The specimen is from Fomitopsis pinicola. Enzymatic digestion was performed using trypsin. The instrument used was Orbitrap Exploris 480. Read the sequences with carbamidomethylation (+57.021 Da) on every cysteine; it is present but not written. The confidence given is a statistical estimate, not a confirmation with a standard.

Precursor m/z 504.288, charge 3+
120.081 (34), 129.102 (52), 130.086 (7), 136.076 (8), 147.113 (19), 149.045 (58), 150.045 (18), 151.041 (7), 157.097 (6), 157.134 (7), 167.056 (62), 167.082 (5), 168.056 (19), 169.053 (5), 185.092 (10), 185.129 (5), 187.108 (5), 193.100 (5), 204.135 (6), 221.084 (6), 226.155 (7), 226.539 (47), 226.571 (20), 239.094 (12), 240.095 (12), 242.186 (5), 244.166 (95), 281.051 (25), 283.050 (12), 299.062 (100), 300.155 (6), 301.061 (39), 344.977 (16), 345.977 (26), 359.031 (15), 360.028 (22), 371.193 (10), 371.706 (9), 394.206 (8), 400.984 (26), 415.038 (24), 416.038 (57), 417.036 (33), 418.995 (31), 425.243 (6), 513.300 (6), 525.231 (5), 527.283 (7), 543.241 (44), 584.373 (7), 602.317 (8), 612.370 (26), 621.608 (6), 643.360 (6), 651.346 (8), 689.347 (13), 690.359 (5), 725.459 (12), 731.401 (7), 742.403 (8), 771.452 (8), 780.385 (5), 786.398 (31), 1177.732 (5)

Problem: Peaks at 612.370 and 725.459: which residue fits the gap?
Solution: The spacing comes out at 113.089. That corresponds to leucine or isoleucine (L/I), residue mass 113.084.

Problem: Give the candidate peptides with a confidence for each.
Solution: LKEAVAIPSVSGDPK
Probability correct: 0.99

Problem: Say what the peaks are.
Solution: 147.113 y1 | 244.166 y2 | 602.317 y6 | 689.347 y7 | 786.398 y8 | 242.186 b2 | 612.370 b6 | 725.459 b7 | 129.102 y1-H2O | 130.086 y1-NH3 | 226.155 y2-H2O | 425.243 b4-NH3 | 584.373 a6

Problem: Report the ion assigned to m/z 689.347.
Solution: You are looking at y7 at m/z 689.347, which corresponds to the last 7 residues (SVSGDPK), charge 1+.